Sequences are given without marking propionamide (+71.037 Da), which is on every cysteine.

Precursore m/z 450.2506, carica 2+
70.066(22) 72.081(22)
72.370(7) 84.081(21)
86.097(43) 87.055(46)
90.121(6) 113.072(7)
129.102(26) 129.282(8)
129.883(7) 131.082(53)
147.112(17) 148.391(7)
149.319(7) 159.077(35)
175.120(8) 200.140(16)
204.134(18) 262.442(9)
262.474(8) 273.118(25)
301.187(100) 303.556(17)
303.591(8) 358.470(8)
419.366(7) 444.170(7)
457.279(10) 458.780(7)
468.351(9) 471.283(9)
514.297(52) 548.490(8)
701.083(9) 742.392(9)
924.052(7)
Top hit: SANLGGVPGK
Match probability: 99%
Calculated monoisotopic mass: 898.4872 Da
Mass error: -0.6 ppm
Matched intensity: 71%
Organism: Bos taurus
Peptide ends: one end was not made by the enzyme
Order not fixed by the main ion series: S1-A2, G6-V7
Peak labels:
| m/z | ion |
|---|---|
| 70.066 | imm. P |
| 72.081 | imm. V |
| 84.081 | imm. K-NH3 |
| 86.097 | imm. L/I |
| 87.055 | imm. N |
| 129.102 | y1-H2O |
| 131.082 | a2 |
| 147.112 | y1 |
| 159.077 | b2 |
| 204.134 | y2 |
| 273.118 | b3 |
| 301.187 | y3 |
| 457.279 | y5 |
| 514.297 | y6 |

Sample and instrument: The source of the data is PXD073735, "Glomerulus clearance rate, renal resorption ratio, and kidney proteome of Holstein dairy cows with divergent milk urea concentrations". Derived from Bos taurus. Conditions of this sample: strain: German Holstein; material: kidney cortex and medulla; medium: total mixed ration, 15% crude protein. The digestion used trypsin. Source instrument: Q Exactive HF.